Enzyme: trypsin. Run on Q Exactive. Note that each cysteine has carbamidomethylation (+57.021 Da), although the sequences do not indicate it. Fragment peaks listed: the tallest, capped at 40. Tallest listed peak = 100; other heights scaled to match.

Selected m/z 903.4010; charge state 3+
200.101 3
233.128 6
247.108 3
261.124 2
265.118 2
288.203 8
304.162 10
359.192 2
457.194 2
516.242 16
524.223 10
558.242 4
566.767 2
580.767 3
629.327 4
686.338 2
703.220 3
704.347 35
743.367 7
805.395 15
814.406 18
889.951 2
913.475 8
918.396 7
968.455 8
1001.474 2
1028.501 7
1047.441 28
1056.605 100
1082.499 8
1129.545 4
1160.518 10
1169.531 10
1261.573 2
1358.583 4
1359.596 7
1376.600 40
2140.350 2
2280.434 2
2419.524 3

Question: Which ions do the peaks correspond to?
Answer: b11 (1376.600), y6 (704.347), b8 (1047.441), y7 (805.395), b8^2 (524.223), b9 (1160.518), y10 (1169.531), y8 (968.455), y9 (1082.499), b7 (918.396), a2 (233.128), PTEET internal (558.242), b11-H2O (1358.583), YT-H2O internal (247.108), b9^2 (580.767), b10 (1261.573), b2 (261.124), PTEE internal (457.194), y6-H2O (686.338), y3-H2O (359.192), YT internal (265.118)

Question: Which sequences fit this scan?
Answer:
* PYQDREEEITDYSNYTPTEETK [confident, 99%]

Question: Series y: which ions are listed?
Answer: y6, y7, y8, y9 and y10.

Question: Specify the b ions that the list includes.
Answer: b2, b7, b8, b9, b10 and b11.

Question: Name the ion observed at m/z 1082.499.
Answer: The peak at m/z 1082.499 is the ion y9, which here means the last 9 residues (NYTPTEETK), charge 1+.

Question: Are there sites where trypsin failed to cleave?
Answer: Yes, 1: after R5.